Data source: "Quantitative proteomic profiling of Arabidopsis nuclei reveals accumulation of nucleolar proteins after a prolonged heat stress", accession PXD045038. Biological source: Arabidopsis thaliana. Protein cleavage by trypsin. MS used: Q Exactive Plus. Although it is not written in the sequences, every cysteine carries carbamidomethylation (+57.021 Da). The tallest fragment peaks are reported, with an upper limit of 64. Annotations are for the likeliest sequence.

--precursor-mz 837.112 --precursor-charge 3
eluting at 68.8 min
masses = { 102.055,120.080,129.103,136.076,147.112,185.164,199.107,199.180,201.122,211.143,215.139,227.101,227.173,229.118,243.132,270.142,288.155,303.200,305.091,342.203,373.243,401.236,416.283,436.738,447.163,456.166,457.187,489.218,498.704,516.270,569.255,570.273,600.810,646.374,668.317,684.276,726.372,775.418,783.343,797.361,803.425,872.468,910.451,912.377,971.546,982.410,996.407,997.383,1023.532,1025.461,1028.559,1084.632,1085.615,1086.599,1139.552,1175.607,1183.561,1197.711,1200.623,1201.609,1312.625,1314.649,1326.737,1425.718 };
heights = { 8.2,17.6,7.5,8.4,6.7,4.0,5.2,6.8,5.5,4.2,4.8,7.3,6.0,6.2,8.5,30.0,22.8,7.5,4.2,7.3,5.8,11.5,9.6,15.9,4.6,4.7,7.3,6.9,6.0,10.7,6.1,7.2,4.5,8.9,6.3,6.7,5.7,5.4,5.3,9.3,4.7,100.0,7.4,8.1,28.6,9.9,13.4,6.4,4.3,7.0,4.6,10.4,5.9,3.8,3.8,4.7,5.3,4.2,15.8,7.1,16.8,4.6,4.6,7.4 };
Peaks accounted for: [(147.112, "y1+ +K"), (303.200, "y3+ +GV"), (416.283, "y4+ +I"), (646.374, "y6+ +TE"), (775.418, "y7+ +E"), (872.468, "y8+ +P"), (436.738, "y8++"), (971.546, "y9+ +V"), (1084.632, "y10+ +I"), (1197.711, "y11+ +L"), (1326.737, "y12+ +E"), (288.155, "b3+ +SSL"), (401.236, "b4+ +I"), (516.270, "b5+ +D"), (1183.561, "b12+"), (1312.625, "b13+ +E"), (1425.718, "b14+ +L"), (129.103, "y1-H2O+"), (270.142, "b3-H2O+"), (373.243, "a4+"), (199.107, "internal PE-CO"), (199.180, "internal LI-CO"), (201.122, "internal SL"), (215.139, "internal EL-CO"), (227.101, "internal PE"), (227.173, "internal LI"), (229.118, "internal ID"), (243.132, "internal EL"), (342.203, "internal LID"), (457.187, "internal PETE"), (569.255, "internal PDGGEL"), (570.273, "internal PETEI"), (102.055, "immonium E")]
Assignment: SSLIDPDGGELVELIVPETEIGVK (confidence 99%)
PTMs: none
Calculated monoisotopic mass: 2508.3211 Da
Matched intensity: 66%
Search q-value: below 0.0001
Residues the ladder does not order: S1-L3, P6-V12, T19-E20, G22-V23